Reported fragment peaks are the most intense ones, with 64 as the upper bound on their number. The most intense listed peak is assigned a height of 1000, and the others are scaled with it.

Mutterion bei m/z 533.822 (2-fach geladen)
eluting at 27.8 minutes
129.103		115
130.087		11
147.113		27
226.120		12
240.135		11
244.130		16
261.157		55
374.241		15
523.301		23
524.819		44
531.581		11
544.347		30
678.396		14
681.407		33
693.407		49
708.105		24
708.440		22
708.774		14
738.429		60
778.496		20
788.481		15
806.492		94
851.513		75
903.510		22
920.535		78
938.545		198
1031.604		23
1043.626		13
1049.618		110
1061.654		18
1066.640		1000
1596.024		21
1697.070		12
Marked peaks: y1 147.113 | y2 261.157 | y3 374.241 | y5 544.347 | y6 681.407 | y7 738.429 | y8 851.513 | y9 938.545 | b5 523.301 | b7 693.407 | b8 806.492 | b9 920.535 | y1-H2O 129.103 | y1-NH3 130.087 | y2-NH3 244.130 | b8-H2O 788.481 | b9-NH3 903.510 | a8 778.496 | p-H2O 2+ 524.819 | p 1066.640
Peptide candidates:
* KSLGHGLINK [0.99]
PTMs: none
Formula: C47H83N15O13
Theoretical neutral mass: 1065.6295 Da
Cleavages seen: 8 of 9
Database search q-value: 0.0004
Protein: WD repeat-containing protein 36 (WDR36, Q8NI36)
Location: 360-369
Organism: Homo sapiens
Precursor neutral mass: 1065.629 Da

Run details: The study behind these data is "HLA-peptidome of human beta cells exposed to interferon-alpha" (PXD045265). Sample source (organism): Homo sapiens. The sample: strain: ECN90 beta-cell line; material: pancreatic beta cells; treatment: interferon-alpha; fraction: even HPLC fractions pool. Note that the peptides were measured with no protease digestion. Measured on Q Exactive HF.